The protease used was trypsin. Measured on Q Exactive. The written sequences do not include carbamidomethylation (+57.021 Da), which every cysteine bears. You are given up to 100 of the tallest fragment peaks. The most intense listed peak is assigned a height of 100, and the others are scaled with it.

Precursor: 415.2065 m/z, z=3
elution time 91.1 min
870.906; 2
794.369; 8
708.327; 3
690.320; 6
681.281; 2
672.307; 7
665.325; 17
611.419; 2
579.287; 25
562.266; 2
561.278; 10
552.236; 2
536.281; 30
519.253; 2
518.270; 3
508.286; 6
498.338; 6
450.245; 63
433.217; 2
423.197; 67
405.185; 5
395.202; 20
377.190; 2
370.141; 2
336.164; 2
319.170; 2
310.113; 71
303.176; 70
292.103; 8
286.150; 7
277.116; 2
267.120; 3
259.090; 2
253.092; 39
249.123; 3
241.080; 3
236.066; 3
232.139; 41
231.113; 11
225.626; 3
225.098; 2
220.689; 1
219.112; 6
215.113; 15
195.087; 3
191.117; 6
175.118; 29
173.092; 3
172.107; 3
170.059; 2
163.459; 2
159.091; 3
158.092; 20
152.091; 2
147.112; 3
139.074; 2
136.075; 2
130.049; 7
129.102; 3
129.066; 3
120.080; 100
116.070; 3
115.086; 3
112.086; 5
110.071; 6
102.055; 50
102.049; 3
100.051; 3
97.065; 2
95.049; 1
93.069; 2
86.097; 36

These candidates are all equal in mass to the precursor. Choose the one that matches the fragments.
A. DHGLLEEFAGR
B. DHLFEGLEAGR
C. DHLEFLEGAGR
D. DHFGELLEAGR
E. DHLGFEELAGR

A, namely DHGLLEEFAGR. Count the b and y ions that match: 14 for A, 5 for B, 5 for C, 5 for D and 6 for E.

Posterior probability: 0.99
Identified fragments:
m/z 86.097: immonium L/I
m/z 102.055: immonium E
m/z 110.071: immonium H
m/z 112.086: immonium R-NH3
m/z 120.080: immonium F
m/z 129.066: int(AG)
m/z 152.091: y3++
m/z 158.092: y1-NH3+
m/z 175.118: y1+
m/z 191.117: int(FA-CO)
m/z 195.087: int(HG)
m/z 215.113: y2-NH3+
m/z 219.112: int(FA)
m/z 225.098: a2+
m/z 225.626: y4++
m/z 232.139: y2+
m/z 241.080: int(EE-H2O)
m/z 249.123: int(EF-CO)
m/z 253.092: b2+
m/z 259.090: int(EE)
m/z 277.116: int(EF)
m/z 286.150: y3-NH3+
m/z 292.103: b3-H2O+
m/z 303.176: y3+
m/z 310.113: b3+
m/z 395.202: a4+
m/z 405.185: b4-H2O+
m/z 423.197: b4+
m/z 433.217: y4-NH3+
m/z 450.245: y4+
m/z 508.286: a5+
m/z 518.270: b5-H2O+
m/z 536.281: b5+
m/z 561.278: y5-H2O+
m/z 579.287: y5+
m/z 665.325: b6+
m/z 690.320: y6-H2O+
m/z 708.327: y6+
m/z 794.369: b7+